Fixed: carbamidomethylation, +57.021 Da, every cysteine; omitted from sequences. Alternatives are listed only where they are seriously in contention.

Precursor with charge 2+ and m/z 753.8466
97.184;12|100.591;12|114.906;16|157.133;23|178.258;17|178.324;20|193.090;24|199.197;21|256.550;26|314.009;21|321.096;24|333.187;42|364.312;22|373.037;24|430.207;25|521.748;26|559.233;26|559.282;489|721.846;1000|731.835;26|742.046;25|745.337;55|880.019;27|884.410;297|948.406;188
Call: IASEM[+15.9949]REDPETGR
ID confidence: 60%
What each peak is:
333.187  y3
559.282  y5
948.406  b8
884.410  b8-CH4SO
157.133  a2
721.846  precursor-CH4SO 2+
745.337  precursor-NH3 2+

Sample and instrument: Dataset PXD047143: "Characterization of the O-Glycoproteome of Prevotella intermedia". The sample was obtained from Prevotella intermedia ATCC 25611 = DSM 20706. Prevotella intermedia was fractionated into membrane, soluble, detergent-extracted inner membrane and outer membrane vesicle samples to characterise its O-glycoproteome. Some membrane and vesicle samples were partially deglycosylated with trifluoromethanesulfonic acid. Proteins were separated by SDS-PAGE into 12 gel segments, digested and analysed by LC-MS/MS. Conditions of this sample: strain: ATCC 25611. Peptides were generated by digestion with trypsin. The experiment used Orbitrap Fusion Lumos as its mass spectrometer.